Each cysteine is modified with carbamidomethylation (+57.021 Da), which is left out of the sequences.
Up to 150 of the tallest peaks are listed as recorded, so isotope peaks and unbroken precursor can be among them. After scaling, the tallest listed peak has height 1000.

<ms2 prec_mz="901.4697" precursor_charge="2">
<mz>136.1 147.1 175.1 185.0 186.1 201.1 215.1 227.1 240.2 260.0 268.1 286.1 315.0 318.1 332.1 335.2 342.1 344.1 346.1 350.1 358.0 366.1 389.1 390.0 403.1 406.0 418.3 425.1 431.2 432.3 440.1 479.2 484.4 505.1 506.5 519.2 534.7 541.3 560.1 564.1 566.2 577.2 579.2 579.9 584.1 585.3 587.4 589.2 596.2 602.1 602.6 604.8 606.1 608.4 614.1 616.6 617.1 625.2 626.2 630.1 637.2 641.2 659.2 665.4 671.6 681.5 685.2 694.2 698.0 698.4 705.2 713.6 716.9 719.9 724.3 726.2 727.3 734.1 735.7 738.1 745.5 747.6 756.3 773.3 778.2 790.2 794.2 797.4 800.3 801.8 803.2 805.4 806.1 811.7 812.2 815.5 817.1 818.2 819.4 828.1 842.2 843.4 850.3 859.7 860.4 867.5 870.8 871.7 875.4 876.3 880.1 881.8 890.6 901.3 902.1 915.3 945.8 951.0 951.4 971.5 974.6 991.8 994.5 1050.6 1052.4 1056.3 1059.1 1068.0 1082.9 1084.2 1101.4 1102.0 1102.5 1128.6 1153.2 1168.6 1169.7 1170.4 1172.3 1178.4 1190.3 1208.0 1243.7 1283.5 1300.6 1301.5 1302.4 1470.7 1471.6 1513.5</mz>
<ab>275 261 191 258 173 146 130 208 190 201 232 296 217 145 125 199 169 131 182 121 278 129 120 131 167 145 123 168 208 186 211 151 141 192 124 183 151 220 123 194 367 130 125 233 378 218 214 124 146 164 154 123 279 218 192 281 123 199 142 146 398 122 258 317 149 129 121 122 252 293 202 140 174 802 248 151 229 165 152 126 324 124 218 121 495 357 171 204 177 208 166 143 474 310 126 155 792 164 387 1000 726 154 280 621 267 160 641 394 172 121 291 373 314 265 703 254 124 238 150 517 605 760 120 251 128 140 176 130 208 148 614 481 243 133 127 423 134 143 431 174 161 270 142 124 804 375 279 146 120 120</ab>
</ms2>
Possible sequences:
1) ALM[Oxidation]GIGAAPEGVISAAAMR, probability 0.90
Modifications: oxidation on M3
Monoisotopic mass: 1800.9226 Da
Error: +1.2 ppm
Intensity explained: 13%
Bond coverage: 11 of 18
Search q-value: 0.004
Taxon: Trichodesmium erythraeum
Neutral mass: 1800.925 Da
Specificity: one end was not made by the enzyme
Fragment ions: 175.1 is y1, 185.0 is b2, 332.1 is b3, 389.1 is b4, 431.2 is y4-NH3, 519.2 is y5, 541.3 is b6-H2O, 606.1 is y6, 630.1 is b7, 875.4 is y9, 876.3 is y9 iso1, 1101.4 is y11, 1172.3 is y12, 1243.7 is y13, 1283.5 is b14 or y14-NH3, 1300.6 is y14, 1301.5 is y14 iso1, 1470.7 is y16, 1471.6 is y16 iso1

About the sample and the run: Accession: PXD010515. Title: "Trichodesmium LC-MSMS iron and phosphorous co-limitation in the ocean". Sampled organism(s): Trichodesmium erythraeum IMS101. Sample conditions: strain: IMS101. Proteins were digested with trypsin. Recorded on Orbitrap Fusion. Fragment tolerance: 0.5 m/z.